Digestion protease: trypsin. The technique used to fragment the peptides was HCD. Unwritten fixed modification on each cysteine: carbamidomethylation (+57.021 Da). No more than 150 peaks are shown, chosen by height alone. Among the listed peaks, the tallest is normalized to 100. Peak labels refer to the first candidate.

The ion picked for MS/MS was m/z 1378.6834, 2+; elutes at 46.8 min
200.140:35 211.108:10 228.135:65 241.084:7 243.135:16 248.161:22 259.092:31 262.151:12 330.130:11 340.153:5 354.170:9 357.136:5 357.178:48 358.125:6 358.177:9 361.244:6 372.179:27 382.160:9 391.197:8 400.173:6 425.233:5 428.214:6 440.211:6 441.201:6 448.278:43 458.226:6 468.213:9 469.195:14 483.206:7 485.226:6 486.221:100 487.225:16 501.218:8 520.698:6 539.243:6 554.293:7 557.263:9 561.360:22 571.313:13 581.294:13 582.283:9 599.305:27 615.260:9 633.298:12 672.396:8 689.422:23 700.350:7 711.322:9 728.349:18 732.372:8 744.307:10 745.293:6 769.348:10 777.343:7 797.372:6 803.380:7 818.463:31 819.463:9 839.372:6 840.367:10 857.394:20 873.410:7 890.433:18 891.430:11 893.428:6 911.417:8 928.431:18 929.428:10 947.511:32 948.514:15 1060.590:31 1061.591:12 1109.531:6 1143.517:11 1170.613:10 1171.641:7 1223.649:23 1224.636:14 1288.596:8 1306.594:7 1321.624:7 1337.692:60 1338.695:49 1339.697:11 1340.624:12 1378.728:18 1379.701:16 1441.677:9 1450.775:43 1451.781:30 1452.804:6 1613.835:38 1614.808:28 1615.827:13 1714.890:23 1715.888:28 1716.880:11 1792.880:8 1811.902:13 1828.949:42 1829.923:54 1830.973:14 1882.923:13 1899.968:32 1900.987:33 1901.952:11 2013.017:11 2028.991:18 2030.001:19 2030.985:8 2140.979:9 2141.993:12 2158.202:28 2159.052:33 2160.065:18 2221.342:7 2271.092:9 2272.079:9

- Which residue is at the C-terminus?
  That is lysine (K).

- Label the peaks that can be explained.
    248.16 y2 +TK
  361.24 y3 +I
  448.28 y4 +S
  561.36 y5 +L
  689.42 y6 +Q
  818.46 y7 +E
  947.51 y8 +E
  1060.59 y9 +L
  1223.65 y10 +Y
  1337.69 y11 +N
  1450.78 y12 +I
  1613.84 y13 +Y
  1714.89 y14 +T
  1828.95 y15 +N
  1899.97 y16 +A
  2028.99 y17 +E
  228.14 b2 +NL
  357.18 b3 +E
  486.22 b4 +E
  599.31 b5 +I
  728.35 b6 +E
  857.39 b7 +E
  928.43 b8 +A
  1143.52 b10 +NT
  1306.59 b11 +Y
  672.40 y6-NH3
  1811.90 y15-NH3
  1882.92 y16-NH3
  211.11 b2-NH3
  340.15 b3-NH3
  468.21 b4-H2O
  469.20 b4-NH3
  581.29 b5-H2O
  582.28 b5-NH3
  711.32 b6-NH3
  839.37 b7-H2O
  840.37 b7-NH3
  911.42 b8-NH3
  200.14 a2
  458.23 a4
  571.31 a5
  700.35 a6
  241.08 internal EE-H2O
  243.14 internal LE
  259.09 internal EE
  330.13 internal EEA
  354.17 internal LEE-H2O
  372.18 internal LEE
  391.20 internal YIN
  501.22 internal EEIE
  487.23 b4+i
  819.46 y7+i
  929.43 b8+i
  948.51 y8+i
  1061.59 y9+i
  1338.70 y11+i
  1339.70 y11+2i
  1451.78 y12+i
  1715.89 y14+i
  1716.88 y14+2i
  1900.99 y16+i
  2030.00 y17+i

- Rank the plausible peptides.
  NLEEIEEANTYINYLEEQLSITK
Est. probability: 0.99

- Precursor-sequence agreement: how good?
  The error is +3.0 ppm relative to the theoretical m/z of 1378.6793.

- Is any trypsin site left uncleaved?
  There are none.